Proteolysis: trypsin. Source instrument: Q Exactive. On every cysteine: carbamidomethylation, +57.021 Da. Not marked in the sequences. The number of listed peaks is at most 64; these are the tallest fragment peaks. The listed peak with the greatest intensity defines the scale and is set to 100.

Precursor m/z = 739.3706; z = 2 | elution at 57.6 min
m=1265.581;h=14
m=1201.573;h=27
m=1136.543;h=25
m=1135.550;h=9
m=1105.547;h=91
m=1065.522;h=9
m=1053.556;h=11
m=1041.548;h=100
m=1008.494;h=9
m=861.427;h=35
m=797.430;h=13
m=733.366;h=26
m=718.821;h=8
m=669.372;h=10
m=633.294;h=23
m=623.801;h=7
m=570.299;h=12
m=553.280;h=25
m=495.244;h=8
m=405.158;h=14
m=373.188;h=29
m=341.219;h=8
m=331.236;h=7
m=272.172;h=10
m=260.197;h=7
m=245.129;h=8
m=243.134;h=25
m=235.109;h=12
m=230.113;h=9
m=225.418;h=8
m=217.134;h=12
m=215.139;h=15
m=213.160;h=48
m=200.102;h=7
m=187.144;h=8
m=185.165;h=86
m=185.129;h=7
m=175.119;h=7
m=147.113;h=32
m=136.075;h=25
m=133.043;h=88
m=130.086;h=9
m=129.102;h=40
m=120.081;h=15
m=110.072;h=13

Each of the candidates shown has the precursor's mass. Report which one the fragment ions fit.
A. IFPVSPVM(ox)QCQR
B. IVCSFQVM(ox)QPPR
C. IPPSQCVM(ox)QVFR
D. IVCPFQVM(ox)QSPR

Best fit: D

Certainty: 0.99
Matched peaks:
120.081	imm(F)
133.043	imm(C(cam))
175.119	y1
185.165	a2
213.160	b2
217.134	internal PF-28
245.129	internal PF
272.172	y2
373.188	b3
405.158	internal CPF
553.280	y9^2
570.299	y5-64
633.294	y10^2
669.372	y6-64
733.366	y6
797.430	y7-64
861.427	y7
1008.494	y8
1041.548	y9-64
1105.547	y9
1201.573	y10-64
1265.581	y10